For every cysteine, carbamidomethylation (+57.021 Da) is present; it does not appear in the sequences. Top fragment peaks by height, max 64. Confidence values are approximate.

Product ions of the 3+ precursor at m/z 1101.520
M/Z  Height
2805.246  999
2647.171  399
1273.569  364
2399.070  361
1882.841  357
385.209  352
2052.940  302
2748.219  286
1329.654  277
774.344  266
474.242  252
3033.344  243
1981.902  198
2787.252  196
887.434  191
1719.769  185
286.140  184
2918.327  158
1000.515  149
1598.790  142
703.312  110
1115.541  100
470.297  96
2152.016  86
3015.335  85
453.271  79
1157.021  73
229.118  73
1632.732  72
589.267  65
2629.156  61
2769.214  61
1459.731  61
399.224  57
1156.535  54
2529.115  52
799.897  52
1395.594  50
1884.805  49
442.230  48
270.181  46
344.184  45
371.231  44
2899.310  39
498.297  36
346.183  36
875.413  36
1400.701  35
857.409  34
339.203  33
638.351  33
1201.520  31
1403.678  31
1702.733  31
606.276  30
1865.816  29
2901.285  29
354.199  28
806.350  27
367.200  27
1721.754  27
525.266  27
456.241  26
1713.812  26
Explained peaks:
m/z 229.12: ID internal
m/z 270.18: b3
m/z 286.14: GID internal
m/z 346.18: y3
m/z 367.20: b4-H2O
m/z 385.21: b4
m/z 399.22: GIDL internal
m/z 470.30: a5
m/z 474.24: y4
m/z 498.30: b5
m/z 589.27: y5
m/z 638.35: b7-H2O
m/z 703.31: y6
m/z 774.34: y7
m/z 887.43: y8
m/z 1000.52: y9
m/z 1115.54: y10
m/z 1156.54: y20++
m/z 1273.57: y22++
m/z 1403.68: y12
m/z 1632.73: y14
m/z 1702.73: y15-NH3
m/z 1719.77: y15
m/z 1865.82: y16-NH3
m/z 1882.84: y16
m/z 1981.90: y17
m/z 2052.94: y18
m/z 2152.02: y19
m/z 2399.07: y21
m/z 2529.12: y22-NH3
m/z 2629.16: y23-H2O
m/z 2647.17: y23
m/z 2748.22: y24
m/z 2787.25: y25-H2O
m/z 2805.25: y25
m/z 2901.29: y26-NH3
m/z 2918.33: y26
m/z 3015.34: y27-H2O
m/z 3033.34: y27
Best match: VGIDLGTTFSCVAVYSNDKCDIIANDQGNR
Reliability: very high
Modifications: only the fixed ones; Molecular formula: C138H220N40O50S2; Intensity explained: 83%; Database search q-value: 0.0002; Protein: Hsp70-like protein (BJF96_g302, A0A2J8E5I6); Position in protein: 8-37; Precursor neutral mass: 3301.538 Da; Termini: one end was not made by the enzyme

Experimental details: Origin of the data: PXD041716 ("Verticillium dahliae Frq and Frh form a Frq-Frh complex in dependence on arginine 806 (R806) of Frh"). Species sampled: Verticillium dahliae JR2. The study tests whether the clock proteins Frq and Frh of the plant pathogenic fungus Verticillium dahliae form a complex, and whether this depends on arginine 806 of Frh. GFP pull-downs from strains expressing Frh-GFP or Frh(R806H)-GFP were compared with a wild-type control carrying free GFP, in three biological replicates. Recorded for this sample: strain: JR2; material: mycelium; medium: simulated xylem medium; time: 2 days; extract: GFP pull-down eluate. Digestion: trypsin. Analysis was carried out on Q Exactive HF. Peaks come from MaxQuant's processed lists, in which most multiply charged fragments are given as 1+.